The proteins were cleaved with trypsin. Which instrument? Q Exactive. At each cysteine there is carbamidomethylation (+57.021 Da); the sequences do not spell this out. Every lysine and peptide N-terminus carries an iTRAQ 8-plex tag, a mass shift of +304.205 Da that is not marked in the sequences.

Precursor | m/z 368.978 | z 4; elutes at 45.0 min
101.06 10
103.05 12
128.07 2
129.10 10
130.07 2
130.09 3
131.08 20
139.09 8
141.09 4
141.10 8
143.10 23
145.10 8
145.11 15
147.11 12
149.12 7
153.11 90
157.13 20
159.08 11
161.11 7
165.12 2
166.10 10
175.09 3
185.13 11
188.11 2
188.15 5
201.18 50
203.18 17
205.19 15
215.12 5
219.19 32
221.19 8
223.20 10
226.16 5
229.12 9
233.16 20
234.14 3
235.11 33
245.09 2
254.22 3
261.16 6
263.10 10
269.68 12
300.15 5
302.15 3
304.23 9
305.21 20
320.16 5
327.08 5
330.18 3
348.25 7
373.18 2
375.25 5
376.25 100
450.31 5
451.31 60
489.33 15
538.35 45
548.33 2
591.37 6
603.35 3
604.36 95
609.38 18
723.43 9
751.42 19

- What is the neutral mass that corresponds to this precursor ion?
  1471.883 Da, where the mass equals 4 times (m/z − 1.00728).

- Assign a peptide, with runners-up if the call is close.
  ALDFIASK
Match probability: 0.99

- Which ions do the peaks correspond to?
  226.16 y1²⁺
269.68 y2²⁺
305.21 cleaved tag
348.25 a1
376.25 b1
451.31 y1
489.33 b2
538.35 y2
591.37 y3-H2O
604.36 b3
609.38 y3
723.43 a4
751.42 b4